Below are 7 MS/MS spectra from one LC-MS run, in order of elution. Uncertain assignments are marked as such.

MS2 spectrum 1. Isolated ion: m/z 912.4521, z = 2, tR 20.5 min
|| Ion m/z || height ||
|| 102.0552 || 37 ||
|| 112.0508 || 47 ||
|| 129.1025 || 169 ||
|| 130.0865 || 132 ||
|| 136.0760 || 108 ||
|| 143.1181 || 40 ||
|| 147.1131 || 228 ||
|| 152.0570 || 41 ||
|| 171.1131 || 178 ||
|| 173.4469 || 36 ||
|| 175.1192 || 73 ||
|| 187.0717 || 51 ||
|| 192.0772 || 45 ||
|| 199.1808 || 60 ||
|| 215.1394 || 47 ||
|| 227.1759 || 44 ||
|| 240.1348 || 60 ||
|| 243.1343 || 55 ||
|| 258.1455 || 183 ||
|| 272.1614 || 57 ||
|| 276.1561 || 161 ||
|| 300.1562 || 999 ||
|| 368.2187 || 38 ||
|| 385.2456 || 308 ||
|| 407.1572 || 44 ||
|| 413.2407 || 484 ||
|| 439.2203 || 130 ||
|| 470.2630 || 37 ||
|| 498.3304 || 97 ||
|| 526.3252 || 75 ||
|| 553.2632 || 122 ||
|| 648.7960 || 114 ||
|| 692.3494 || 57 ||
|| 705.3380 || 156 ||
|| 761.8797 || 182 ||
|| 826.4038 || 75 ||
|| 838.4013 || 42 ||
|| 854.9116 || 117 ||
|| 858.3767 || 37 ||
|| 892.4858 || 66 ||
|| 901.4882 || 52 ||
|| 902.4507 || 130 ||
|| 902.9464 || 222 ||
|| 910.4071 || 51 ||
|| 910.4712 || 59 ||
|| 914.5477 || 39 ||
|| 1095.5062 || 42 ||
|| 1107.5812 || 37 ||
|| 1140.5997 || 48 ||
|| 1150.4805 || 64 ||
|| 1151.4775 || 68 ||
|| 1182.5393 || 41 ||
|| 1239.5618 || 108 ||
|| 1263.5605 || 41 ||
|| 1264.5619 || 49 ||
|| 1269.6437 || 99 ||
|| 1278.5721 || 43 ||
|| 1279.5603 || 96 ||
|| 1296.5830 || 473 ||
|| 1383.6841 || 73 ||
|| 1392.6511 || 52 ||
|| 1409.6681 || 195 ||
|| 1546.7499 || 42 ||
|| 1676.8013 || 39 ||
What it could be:
1. IGEIIGGSQREENYEK picked at isotope +2	very high
Bonds covered: 13 of 15
Interpreted peaks: 300.1562: b3, 413.2407: b4, 1296.5830: y11, 385.2456: a4, 147.1131: y1, 902.9464: p-NH3++, 1409.6681: y12, 258.1455: y2-H2O, 761.8797: y13++, 171.1131: b2, 129.1025: y1-H2O, 276.1561: y2, 705.3380: y12++, 130.0865: y1-NH3, 902.4507: p-H2O++, 439.2203: y3, 553.2632: y4, 854.9116: y15++, 648.7960: y11++, 136.0760: immonium Y, 1239.5618: y10, 1269.6437: b12, 498.3304: a5, 1279.5603: y11-NH3, 526.3252: b5, 826.4038: y14++, 1383.6841: b13, 199.1808: int II-CO, 692.3494: b13++, 272.1614: a3, 243.1343: int EI, 1392.6511: y12-NH3, 187.0717: int GE, 1140.5997: b11, 215.1394: int EI-CO, 407.1572: int ENY, 227.1759: int II, 1278.5721: y11-H2O, 1095.5062: y8, 1546.7499: b14, 838.4013: b15++, 1182.5393: y9, 143.1181: a2, 102.0552: immonium E

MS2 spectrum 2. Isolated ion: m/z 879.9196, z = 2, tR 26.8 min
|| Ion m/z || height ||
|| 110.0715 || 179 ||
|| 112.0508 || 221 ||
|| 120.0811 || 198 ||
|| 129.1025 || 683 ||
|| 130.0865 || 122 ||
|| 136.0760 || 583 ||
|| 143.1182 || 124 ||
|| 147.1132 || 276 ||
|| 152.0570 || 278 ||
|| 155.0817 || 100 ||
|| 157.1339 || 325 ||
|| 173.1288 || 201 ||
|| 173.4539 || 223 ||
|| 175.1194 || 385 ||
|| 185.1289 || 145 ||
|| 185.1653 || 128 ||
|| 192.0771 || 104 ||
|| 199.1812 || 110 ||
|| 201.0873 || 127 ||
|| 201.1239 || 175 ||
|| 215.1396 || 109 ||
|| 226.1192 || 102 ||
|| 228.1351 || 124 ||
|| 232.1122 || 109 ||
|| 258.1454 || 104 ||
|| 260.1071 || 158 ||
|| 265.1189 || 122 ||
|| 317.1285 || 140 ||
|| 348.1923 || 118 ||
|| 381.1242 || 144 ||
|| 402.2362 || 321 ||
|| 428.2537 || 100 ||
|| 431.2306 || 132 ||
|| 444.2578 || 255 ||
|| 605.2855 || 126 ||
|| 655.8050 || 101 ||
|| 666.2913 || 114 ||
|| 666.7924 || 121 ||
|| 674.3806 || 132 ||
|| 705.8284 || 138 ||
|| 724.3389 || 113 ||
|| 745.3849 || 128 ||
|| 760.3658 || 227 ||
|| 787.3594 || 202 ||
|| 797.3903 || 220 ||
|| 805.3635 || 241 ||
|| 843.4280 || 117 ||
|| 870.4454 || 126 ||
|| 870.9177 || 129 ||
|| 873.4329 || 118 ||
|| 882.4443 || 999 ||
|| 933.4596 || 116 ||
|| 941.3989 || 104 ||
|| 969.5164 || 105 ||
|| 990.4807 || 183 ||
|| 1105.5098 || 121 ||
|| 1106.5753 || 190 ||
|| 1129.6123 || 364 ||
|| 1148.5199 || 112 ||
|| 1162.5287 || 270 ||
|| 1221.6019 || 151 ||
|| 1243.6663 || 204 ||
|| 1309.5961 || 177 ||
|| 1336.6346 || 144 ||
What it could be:
1. AIYTFGDGKAEGNAGMR picked at isotope +1	very high
Bonds covered: 10 of 16
Interpreted peaks: 136.0760: immonium Y, 175.1194: y1, 157.1339: a2, 1162.5287: y12, 805.3635: y8, 787.3594: y15++, 120.0811: immonium F, 990.4807: y10, 1309.5961: y13, 260.1071: int AGM, 185.1289: b2, 705.8284: y14++, 431.2306: b4-H2O, 605.2855: y6, 1105.5098: y11, 348.1923: b3, 933.4596: y9

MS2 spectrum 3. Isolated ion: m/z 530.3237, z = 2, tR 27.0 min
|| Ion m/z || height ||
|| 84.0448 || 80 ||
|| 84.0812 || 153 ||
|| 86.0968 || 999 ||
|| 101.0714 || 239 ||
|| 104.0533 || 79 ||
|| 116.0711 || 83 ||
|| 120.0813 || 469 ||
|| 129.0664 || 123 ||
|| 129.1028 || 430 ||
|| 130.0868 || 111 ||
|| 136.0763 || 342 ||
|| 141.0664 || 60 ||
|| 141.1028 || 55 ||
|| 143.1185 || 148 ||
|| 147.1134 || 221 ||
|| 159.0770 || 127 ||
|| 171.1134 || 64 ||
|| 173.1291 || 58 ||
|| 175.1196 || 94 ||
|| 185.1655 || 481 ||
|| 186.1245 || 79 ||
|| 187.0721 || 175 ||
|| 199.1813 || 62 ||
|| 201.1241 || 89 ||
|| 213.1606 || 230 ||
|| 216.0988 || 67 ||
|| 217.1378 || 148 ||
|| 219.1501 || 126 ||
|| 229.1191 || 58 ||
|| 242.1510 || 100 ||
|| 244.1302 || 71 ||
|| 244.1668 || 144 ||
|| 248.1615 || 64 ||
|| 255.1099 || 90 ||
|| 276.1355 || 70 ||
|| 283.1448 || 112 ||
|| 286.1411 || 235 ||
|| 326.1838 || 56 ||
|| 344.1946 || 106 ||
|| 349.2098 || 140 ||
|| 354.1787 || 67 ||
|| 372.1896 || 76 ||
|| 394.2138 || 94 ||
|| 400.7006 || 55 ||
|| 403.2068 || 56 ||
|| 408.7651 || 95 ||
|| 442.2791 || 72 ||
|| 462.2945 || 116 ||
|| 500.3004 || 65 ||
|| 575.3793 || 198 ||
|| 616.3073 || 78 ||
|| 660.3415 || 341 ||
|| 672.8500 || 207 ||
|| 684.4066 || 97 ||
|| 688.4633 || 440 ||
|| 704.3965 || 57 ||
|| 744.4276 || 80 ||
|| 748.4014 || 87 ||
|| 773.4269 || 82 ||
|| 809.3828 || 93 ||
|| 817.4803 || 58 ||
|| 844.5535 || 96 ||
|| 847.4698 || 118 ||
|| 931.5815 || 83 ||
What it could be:
1. GASGVIIITTK	very high
Bonds covered: 8 of 10
Interpreted peaks: 86.0968: immonium L/I, 688.4633: y6, 129.1028: y1-H2O, 101.0714: a2, 147.1134: y1, 575.3793: y5, 84.0812: immonium K-NH3, 349.2098: y3, 129.0664: b2, 462.2945: y4, 130.0868: y1-NH3, 344.1946: a5, 844.5535: y8, 255.1099: b4-H2O, 931.5815: y9, 372.1896: b5, 244.1302: int SGV, 354.1787: b5-H2O, 216.0988: b3, 248.1615: y2

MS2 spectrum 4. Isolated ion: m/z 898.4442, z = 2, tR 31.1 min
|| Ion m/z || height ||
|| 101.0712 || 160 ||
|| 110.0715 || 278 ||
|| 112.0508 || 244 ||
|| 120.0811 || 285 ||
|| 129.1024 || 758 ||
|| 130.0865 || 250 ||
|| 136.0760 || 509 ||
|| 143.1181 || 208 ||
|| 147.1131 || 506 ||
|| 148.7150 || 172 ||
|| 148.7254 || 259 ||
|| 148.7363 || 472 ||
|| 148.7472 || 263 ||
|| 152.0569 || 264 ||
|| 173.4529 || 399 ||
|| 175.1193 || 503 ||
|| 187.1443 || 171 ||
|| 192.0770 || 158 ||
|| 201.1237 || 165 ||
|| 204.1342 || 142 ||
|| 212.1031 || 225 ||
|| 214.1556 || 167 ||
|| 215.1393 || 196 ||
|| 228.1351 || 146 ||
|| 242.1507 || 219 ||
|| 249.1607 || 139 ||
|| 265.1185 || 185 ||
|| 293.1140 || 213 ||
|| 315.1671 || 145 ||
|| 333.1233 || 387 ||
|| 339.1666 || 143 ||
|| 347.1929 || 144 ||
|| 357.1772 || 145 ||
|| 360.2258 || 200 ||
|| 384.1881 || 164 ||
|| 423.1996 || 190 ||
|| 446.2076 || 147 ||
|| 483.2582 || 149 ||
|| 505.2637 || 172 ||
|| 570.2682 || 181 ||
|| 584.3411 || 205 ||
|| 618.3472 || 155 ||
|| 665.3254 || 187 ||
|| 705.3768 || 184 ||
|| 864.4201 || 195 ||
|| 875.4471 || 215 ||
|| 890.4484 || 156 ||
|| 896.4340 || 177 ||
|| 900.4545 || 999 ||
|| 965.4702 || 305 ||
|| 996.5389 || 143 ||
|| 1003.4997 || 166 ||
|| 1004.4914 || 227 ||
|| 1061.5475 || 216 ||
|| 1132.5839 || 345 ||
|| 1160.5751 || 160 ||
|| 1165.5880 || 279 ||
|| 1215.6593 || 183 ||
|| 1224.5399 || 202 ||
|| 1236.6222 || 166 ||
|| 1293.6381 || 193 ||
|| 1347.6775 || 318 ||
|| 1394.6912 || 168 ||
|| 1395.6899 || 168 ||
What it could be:
1. GM(+15.99)QLSQASVQELGTAEK picked at isotope +3	very high
Bonds covered: 9 of 16
Interpreted peaks: 129.1024: y1-H2O, 147.1131: y1, 333.1233: b3, 1132.5839: y11, 1347.6775: y13, 130.0865: y1-NH3, 1061.5475: y10, 875.4471: y8, 505.2637: y5, 101.0712: immonium Q, 618.3472: y6, 446.2076: b4, 347.1929: y3

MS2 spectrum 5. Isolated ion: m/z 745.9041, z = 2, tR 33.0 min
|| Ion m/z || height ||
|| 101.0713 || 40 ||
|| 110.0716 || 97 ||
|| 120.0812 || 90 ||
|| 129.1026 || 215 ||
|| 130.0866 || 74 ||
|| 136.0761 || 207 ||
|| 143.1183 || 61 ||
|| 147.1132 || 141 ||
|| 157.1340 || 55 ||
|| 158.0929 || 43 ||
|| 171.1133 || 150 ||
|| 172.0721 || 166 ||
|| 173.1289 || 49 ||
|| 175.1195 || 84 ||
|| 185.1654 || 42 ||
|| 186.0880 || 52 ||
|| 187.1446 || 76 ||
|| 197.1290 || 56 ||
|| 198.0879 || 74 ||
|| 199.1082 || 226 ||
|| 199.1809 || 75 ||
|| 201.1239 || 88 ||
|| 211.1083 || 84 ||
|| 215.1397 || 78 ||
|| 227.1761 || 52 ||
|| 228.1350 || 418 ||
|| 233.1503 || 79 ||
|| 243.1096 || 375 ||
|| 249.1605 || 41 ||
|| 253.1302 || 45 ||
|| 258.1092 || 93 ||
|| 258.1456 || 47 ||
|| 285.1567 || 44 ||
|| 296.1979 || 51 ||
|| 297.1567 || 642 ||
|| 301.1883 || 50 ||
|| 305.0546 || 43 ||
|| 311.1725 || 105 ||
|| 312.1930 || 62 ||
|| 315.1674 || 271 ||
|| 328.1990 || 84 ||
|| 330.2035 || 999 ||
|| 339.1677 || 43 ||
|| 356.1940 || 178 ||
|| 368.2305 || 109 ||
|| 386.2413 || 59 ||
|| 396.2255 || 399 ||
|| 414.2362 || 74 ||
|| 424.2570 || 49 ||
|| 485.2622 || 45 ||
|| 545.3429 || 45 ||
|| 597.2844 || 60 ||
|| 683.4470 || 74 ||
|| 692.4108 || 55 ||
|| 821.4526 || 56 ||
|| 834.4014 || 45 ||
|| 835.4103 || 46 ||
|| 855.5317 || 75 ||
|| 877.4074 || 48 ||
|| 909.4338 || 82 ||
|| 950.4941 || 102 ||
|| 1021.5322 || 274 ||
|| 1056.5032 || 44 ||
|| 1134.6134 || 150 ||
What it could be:
1. GNALIAEEFGKNVK picked at isotope +1	very high
Bonds covered: 9 of 13
Interpreted peaks: 243.1096: b3, 1021.5322: y9, 129.1026: y1-H2O, 356.1940: b4, 172.0721: b2, 1134.6134: y10, 147.1132: y1, 950.4941: y8, 120.0812: immonium F, 328.1990: a4, 130.0866: y1-NH3, 821.4526: y7, 692.4108: y6, 545.3429: y5, 339.1677: b4-NH3

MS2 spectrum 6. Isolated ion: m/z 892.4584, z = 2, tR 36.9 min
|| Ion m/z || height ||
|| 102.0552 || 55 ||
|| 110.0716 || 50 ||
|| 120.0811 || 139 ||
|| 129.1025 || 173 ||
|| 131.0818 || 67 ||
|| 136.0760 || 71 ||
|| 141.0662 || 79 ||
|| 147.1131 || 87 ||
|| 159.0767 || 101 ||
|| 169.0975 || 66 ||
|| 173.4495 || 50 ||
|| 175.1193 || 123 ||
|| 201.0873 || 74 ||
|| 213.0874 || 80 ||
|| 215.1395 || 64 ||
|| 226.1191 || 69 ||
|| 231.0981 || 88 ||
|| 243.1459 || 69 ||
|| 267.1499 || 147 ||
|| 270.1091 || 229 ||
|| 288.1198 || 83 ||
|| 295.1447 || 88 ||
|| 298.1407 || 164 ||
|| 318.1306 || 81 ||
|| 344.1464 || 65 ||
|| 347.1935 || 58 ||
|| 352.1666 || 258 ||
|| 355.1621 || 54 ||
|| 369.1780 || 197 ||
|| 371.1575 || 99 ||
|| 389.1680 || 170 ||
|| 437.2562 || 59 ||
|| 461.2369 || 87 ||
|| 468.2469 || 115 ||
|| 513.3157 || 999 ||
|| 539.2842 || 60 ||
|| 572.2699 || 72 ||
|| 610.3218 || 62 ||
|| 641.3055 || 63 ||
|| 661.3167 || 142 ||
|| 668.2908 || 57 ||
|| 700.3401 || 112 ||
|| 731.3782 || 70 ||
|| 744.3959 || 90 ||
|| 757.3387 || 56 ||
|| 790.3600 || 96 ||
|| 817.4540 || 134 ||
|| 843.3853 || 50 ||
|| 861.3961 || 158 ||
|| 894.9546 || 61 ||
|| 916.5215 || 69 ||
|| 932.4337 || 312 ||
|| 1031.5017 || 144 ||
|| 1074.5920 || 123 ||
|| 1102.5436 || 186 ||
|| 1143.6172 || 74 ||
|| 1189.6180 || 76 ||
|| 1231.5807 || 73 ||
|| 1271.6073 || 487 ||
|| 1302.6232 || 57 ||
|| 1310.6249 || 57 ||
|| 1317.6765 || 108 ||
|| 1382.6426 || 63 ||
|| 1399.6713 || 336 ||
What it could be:
1. FFGLGADGTVGANKNSVK picked at isotope +2	high
Bonds covered: 8 of 17
Interpreted peaks: 352.1666: b3, 129.1025: y1-H2O, 267.1499: a2, 120.0811: immonium F, 817.4540: y8, 1074.5920: y11, 1317.6765: y14, 744.3959: y16++, 295.1447: b2, 147.1131: y1, 1189.6180: y12, 916.5215: y9

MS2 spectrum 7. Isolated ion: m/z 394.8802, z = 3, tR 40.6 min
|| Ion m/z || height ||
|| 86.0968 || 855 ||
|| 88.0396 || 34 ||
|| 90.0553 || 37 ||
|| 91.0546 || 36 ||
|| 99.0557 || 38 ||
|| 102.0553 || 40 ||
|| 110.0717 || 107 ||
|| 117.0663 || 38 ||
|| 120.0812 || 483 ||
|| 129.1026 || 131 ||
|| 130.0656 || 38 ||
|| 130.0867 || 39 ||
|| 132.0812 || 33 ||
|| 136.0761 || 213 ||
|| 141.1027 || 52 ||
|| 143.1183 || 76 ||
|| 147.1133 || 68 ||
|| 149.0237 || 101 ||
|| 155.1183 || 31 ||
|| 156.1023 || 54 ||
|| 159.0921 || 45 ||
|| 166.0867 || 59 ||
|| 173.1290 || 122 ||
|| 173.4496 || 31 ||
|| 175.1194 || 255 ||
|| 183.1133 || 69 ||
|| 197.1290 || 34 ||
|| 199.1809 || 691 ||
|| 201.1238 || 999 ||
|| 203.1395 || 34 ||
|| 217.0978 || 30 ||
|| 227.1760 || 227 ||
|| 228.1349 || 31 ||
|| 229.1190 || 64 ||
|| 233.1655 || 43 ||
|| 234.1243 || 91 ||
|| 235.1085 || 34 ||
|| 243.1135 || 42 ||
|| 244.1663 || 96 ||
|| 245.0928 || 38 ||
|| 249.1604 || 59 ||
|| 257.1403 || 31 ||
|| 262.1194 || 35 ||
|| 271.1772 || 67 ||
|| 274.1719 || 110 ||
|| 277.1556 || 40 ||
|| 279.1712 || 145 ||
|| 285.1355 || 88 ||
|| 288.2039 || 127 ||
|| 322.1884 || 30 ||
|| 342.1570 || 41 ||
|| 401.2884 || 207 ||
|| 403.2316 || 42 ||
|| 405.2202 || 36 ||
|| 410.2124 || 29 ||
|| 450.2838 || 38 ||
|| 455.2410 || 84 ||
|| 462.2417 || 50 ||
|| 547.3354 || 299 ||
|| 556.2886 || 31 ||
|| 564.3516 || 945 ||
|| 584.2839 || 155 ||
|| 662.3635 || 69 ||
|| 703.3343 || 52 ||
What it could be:
1. GSINFDPFKR picked at isotope +2	moderate
Interpreted peaks: 86.0968: immonium L/I, 120.0812: immonium F, 547.3354: y4, 175.1194: y1, 274.1719: y4++, 662.3635: y5, 462.2417: y7++, 450.2838: y3, 117.0663: a2, 405.2202: y6++, 88.0396: immonium D

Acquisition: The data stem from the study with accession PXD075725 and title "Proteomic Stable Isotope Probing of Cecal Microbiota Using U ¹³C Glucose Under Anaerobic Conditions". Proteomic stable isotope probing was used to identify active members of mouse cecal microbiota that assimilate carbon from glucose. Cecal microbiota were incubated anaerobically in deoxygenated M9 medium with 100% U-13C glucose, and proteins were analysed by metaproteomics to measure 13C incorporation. Recorded for this sample: organism: mouse cecal microbiota; treatment: 100% U-13C glucose labelling; medium: deoxygenated M9 medium with 0.3 g/L sodium thioglycolate; setting: anaerobic incubation. Digestion of the proteins employed trypsin. Fragmentation: HCD; instrument: Orbitrap Fusion Lumos.